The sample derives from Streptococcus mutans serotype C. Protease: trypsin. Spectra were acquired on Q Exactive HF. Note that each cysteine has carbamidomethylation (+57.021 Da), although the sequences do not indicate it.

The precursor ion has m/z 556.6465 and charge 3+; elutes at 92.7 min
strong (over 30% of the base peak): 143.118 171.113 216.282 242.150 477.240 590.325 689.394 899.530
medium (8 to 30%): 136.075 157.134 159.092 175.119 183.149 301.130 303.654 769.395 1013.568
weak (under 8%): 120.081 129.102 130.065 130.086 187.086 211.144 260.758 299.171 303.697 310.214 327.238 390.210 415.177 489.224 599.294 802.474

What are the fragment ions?
- y1, 175.119
- y3, 390.210
- y4, 477.240
- y5, 590.325
- y6, 689.394
- y7, 802.474
- y8, 899.530
- y9, 1013.568
- b2, 171.113
- b3, 242.150
- b8, 769.395
- a2, 143.118
- internal-PL-CO, 183.149
- internal-PL, 211.144
- internal-AIGG, 299.171
- internal-WN, 301.130
- internal-PLV, 310.214
- imm(W), 159.092

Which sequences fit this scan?
AVAIGGWNPLVISSQR
Confidence: 0.99

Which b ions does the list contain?
b2, b3 and b8.

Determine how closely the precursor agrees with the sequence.
The calculated value is m/z 556.6458, and the resulting error is +1.3 ppm.

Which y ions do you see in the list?
y1, y3, y4, y5, y6, y7, y8 and y9.